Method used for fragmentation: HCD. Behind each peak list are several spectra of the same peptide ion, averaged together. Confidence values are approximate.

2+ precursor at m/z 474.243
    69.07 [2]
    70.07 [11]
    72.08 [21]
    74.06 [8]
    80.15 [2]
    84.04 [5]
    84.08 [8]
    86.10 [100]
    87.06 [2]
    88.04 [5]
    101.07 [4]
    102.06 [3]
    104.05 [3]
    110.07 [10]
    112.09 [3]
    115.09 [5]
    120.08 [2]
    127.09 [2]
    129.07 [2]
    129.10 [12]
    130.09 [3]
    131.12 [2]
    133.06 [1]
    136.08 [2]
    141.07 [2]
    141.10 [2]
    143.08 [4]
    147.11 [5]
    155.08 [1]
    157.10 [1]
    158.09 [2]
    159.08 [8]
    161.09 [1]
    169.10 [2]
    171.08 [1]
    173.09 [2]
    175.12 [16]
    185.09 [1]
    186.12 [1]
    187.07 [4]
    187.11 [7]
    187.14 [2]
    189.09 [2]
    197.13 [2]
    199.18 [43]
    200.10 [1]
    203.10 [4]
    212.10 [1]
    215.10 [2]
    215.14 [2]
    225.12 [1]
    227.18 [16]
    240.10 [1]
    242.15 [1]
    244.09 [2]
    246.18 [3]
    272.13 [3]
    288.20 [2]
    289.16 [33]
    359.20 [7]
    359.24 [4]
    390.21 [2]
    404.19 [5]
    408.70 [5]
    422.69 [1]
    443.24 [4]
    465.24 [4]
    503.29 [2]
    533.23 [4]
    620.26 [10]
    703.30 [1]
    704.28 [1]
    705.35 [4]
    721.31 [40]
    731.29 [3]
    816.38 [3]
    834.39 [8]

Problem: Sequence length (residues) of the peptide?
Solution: 8 amino acid residues.

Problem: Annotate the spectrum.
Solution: 175.12 is y1, 289.16 is y2, 404.19 is y3, 533.23 is y4, 620.26 is y5, 721.31 is y6, 834.39 is y7, 227.18 is b2, 158.09 is y1-NH3, 272.13 is y2-NH3, 703.30 is y6-H2O, 704.28 is y6-NH3, 816.38 is y7-H2O, 408.70 is y7-H2O^2, 199.18 is a2, 465.24 is p-H2O^2, 161.09 is internal TS-CO, 171.08 is internal TS-H2O, 187.14 is internal LT-CO, 189.09 is internal TS, 197.13 is internal LT-H2O, 215.14 is internal LT, 74.06 is T immonium, 84.04 is E-H2O immonium, 86.10 is L/I immonium, 87.06 is N immonium, 102.06 is E immonium, 112.09 is R-NH3 immonium

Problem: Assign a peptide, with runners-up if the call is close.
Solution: ILTSEN(deam)NR [98%]

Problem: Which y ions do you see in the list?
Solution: y1, y2, y3, y4, y5, y6 and y7.

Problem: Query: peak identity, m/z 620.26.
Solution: The m/z 620.26 peak is y5, meaning the last 5 residues (SENNR), charge 1+.

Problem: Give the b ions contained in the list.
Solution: b2.